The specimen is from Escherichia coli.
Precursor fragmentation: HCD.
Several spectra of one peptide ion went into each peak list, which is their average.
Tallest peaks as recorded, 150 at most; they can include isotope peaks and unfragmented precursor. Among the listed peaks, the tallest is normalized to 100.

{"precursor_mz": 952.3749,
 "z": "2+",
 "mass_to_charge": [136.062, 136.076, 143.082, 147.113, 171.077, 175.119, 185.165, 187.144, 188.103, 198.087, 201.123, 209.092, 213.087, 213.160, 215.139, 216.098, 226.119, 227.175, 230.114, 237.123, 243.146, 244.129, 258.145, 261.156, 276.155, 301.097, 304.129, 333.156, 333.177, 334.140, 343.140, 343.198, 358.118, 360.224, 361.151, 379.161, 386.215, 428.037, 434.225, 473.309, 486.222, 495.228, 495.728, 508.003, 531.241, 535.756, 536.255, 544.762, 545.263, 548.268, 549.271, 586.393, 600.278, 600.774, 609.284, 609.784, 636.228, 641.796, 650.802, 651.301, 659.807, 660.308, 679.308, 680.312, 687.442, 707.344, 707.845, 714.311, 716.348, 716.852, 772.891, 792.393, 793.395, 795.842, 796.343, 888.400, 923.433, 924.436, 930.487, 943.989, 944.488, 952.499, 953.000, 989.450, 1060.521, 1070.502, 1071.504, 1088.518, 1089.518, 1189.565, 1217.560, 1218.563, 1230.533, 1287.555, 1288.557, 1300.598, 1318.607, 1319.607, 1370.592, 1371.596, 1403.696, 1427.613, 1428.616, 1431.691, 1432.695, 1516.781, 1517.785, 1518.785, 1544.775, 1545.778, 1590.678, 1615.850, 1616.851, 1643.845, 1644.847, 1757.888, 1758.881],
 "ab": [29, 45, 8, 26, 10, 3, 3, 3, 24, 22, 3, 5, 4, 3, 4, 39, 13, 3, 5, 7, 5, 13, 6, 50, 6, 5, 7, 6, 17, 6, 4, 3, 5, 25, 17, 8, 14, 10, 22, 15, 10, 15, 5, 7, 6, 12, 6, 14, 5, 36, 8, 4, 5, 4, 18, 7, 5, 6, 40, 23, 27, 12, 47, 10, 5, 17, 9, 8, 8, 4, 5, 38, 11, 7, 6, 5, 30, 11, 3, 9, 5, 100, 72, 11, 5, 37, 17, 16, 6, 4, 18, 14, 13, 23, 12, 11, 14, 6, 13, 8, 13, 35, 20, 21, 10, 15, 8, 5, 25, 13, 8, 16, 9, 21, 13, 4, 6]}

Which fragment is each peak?
y1 147.113; y2 276.155; y3 333.177; y4 434.225; y5 548.268; y6 679.308; y7 792.393; y8 923.433; y9 1070.502; y9++ 535.756; y10 1230.533; y11 1287.555; b2 216.098; b3 379.161; y2-H2O 258.145; y5-NH3 531.241; y12-H3PO4 1370.592; y13-H3PO4 1427.613; y13-H3PO4++ 714.311; y14-H3PO4 1590.678; y14-H3PO4++ 795.842; b2-H2O 198.087; b3-H2O 361.151; a2 188.103; Imm-Y 136.076; y9++ 13C 536.255; y5 13C 549.271; y6 13C 680.312; y7 13C 793.395; y14-H3PO4++ 13C 796.343; y8 13C 924.436; y9 13C 1071.504; y11 13C 1288.557; y12-H3PO4 13C 1371.596; y13-H3PO4 13C 1428.616

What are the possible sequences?
NTYGT(+79.97)GC(+57.02)FMLMNTGEK
Match confidence: 99%

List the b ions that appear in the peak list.
b2 and b3.

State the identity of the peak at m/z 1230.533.
The peak at m/z 1230.533 is the ion y10, which here means the last 10 residues (CFMLMNTGEK), charge 1+.